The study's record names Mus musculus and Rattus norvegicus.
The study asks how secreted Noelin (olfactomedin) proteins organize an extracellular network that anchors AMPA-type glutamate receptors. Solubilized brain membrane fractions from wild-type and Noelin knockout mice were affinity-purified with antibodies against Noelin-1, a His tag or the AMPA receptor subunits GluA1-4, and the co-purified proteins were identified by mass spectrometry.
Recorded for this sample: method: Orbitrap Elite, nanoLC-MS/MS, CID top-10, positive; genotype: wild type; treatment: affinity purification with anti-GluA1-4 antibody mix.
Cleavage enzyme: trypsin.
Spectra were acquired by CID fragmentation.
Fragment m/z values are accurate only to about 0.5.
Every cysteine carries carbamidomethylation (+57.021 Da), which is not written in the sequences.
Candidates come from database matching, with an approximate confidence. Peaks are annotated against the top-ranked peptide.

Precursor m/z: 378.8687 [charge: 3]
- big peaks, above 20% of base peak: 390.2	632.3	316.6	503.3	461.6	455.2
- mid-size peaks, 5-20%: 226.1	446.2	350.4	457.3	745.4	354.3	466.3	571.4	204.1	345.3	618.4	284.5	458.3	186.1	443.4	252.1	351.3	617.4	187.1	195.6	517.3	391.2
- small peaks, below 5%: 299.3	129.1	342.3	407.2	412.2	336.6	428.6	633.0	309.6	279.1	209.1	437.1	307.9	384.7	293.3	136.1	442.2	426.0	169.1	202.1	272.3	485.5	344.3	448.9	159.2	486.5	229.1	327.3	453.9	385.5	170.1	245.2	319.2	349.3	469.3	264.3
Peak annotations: 136.1 (imm(Y)), 159.2 (imm(W)), 186.1 (y2-H2O), 195.6 (y3(2+)), 204.1 (y2), 209.1 (b2-NH3), 226.1 (b2), 252.1 (y4(2+)), 316.6 (b5(2+)), 354.3 (b3), 390.2 (y3), 446.2 (y7-H2O(2+)), 455.2 (y7(2+)), 457.3 (b7-H2O(2+)), 466.3 (b7(2+)), 503.3 (y4), 517.3 (b4), 618.4 (y5), 632.3 (b5), 745.4 (b6)
Plausible peptides: {"KPQYDIWGK": "99%"}
Modifications: none | Precursor error: -2.4 ppm | Matched intensity: 65% | Bonds covered: 6 of 8 | Neutral mass: 1133.584 Da | Stretches of unproven order: K1-P2, G8-K9